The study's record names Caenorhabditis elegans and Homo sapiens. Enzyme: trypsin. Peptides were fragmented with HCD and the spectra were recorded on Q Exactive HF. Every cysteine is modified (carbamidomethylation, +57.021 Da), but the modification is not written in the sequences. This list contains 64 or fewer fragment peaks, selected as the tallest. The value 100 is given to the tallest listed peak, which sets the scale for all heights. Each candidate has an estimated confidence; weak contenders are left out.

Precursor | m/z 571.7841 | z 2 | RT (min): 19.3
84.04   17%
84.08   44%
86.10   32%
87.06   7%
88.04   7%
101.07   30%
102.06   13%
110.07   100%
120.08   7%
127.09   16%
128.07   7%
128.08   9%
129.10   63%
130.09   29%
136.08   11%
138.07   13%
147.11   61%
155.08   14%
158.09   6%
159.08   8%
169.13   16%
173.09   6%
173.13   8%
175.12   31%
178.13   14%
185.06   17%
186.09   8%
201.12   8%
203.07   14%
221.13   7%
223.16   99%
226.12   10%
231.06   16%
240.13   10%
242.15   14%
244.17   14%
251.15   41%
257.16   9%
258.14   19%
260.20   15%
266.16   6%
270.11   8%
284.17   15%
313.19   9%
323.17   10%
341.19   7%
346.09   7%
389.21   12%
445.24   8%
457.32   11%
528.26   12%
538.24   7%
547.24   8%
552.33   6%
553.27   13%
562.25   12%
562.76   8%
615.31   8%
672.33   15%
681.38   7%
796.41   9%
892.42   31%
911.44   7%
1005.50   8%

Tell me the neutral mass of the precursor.
A neutral mass of 1141.554 Da follows from (m/z − 1.00728) × 2.

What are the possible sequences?
HIGYGPENQK
Match probability: 0.99
Also possible: n/a

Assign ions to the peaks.
147.11 y1 +K; 389.21 y3 +NQ; 615.31 y5 +PE; 672.33 y6 +G; 892.42 y8 +GY; 1005.50 y9 +I; 251.15 b2 +HI; 528.26 b5 +GYG; 129.10 y1-H2O; 130.09 y1-NH3; 257.16 y2-H2O; 258.14 y2-NH3; 223.16 a2; 127.09 internal GP-CO; 155.08 internal GP; 84.04 imm. E-H2O; 84.08 imm. K-NH3; 86.10 imm. L/I; 87.06 imm. N; 101.07 imm. Q; 102.06 imm. E; 110.07 imm. H; 136.08 imm. Y

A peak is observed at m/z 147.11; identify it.
m/z 147.11 represents y1, namely the last residue (K), charge 1+.

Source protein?
Lipase (lipl-7, O17766, Caenorhabditis elegans), residues 122 to 131.

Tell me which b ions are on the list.
b2 and b5.

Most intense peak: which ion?
Ion: imm. H. m/z: 110.07. Corresponds to the immonium ion of histidine.